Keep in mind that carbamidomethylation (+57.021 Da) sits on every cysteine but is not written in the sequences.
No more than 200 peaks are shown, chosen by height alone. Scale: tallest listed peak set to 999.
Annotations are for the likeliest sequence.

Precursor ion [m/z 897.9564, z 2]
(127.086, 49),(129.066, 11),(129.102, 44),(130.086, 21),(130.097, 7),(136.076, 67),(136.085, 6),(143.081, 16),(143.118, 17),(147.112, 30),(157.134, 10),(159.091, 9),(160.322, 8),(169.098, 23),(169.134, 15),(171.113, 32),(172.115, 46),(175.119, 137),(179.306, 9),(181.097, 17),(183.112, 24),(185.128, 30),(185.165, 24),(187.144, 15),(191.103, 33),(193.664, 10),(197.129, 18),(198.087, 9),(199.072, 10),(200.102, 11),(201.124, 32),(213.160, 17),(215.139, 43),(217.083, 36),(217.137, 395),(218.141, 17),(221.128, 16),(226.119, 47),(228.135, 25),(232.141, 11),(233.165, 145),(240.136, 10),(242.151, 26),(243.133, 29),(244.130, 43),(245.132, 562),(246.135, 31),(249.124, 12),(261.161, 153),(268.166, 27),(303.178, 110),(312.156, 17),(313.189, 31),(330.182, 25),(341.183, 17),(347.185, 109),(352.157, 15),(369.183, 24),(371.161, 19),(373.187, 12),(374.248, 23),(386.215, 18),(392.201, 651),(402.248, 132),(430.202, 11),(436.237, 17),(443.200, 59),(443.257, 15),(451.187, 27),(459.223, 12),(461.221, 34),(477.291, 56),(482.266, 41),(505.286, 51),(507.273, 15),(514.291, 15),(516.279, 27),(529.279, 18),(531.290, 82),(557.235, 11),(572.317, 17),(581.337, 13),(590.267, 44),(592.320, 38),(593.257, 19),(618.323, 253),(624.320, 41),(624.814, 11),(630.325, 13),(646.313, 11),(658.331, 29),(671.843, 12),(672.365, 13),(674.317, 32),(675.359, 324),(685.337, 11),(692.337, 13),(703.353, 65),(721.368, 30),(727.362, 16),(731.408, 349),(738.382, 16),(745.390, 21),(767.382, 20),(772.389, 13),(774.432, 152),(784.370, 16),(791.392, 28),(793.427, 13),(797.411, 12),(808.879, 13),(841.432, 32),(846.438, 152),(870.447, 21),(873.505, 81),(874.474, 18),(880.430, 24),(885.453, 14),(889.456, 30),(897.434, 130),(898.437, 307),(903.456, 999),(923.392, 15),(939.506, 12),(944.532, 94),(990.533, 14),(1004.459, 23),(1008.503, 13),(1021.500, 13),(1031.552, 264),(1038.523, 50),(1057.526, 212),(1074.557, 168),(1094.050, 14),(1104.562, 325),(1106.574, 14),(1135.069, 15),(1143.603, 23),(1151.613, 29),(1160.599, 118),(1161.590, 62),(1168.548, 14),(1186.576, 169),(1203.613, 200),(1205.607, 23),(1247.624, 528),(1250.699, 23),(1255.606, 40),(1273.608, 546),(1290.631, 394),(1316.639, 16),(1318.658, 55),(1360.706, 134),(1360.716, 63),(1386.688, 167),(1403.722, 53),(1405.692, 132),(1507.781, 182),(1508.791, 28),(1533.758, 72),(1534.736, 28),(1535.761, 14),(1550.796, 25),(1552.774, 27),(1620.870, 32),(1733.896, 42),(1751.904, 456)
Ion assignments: 175.119: y1 | 183.112: internal LS-H2O | 199.072: internal SE-H2O | 201.124: internal LS | 217.083: internal SE | 217.137: a2 | 218.141: a2 M+1 | 228.135: internal VQ | 233.165: internal LF-CO | 245.132: b2 | 246.135: b2 M+1 | 261.161: internal LF | 303.178: y2 | 374.248: internal LFL | 392.201: b3 | 402.248: y3 | 477.291: a4 | 505.286: b4 | 531.290: y4 | 592.320: b5 | 618.323: y5 | 703.353: b6-H2O | 721.368: b6 | 731.408: y6 | 767.382: y13-NH3++ | 846.438: y7 | 885.453: y8-H2O | 903.456: y8 | 1057.526: y9-NH3 | 1074.557: y9 | 1186.576: y10-NH3 | 1273.608: y11-NH3 | 1290.631: y11 | 1386.688: y12-NH3 | 1403.722: y12 | 1533.758: y13-NH3 | 1534.736: y13-NH3 M+1 | 1535.761: y13-NH3 M+2 | 1550.796: y13
What it could be:
  MLFLSEK(carb)GDLSEVQR, 90%
Formula: C77H127N21O26S; Error: +0.0 ppm; Bonds covered: 13 of 14; Species: Enterobacter cloacae; Residues the ladder does not order: M1-L2

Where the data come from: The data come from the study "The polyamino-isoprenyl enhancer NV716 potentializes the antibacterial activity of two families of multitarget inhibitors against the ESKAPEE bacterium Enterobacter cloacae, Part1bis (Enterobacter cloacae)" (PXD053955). Organism: Enterobacter cloacae. Conditions of this sample: strain: ATCC 23355; material: cell lysate; extract: streptavidin enrichment of click-labelled proteins. Protease for the digest: trypsin. Instrument of acquisition: Q Exactive Plus. Fragments with a clear isotope pattern were recalculated as singly charged ions.